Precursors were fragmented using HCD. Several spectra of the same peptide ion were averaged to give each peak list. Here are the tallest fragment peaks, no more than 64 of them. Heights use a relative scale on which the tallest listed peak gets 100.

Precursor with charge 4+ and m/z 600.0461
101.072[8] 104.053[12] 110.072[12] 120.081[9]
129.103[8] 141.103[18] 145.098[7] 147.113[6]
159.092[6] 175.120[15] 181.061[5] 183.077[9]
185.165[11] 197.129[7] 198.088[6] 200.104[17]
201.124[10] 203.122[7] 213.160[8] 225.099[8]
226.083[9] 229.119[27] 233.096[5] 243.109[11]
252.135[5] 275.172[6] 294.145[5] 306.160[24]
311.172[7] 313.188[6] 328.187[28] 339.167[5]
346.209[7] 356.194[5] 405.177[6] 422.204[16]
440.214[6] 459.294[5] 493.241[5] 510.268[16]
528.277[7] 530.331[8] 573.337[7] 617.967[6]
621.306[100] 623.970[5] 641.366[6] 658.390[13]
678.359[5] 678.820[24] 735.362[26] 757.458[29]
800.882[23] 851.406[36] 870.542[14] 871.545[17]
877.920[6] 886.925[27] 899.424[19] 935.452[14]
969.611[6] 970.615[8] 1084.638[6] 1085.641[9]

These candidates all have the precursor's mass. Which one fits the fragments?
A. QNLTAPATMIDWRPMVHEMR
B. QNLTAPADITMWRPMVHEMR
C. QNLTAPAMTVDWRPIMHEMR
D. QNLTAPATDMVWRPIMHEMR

QNLTAPATMIDWRPMVHEMR, candidate A.

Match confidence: 0.99
Fragment annotation:
- y1, 175.12
- y2, 306.16
- y7, 899.42
- y9^2, 621.31
- y10^2, 678.82
- y11^2, 735.36
- y12^2, 800.88
- y13^2, 851.41
- y14^2, 886.93
- y15^2, 935.45
- y15^3, 623.97
- b2, 243.11
- b3, 356.19
- b5, 528.28
- y14-H2O^2, 877.92
- b2-H2O, 225.10
- b2-NH3, 226.08
- b3-NH3, 339.17
- b4-NH3, 440.21
- b5-H2O, 510.27
- b7-H2O, 678.36
- a1, 101.07
- int ID-CO, 201.12
- int ID, 229.12
- int TM, 233.10
- imm(M), 104.05
- imm(H), 110.07
- imm(W), 159.09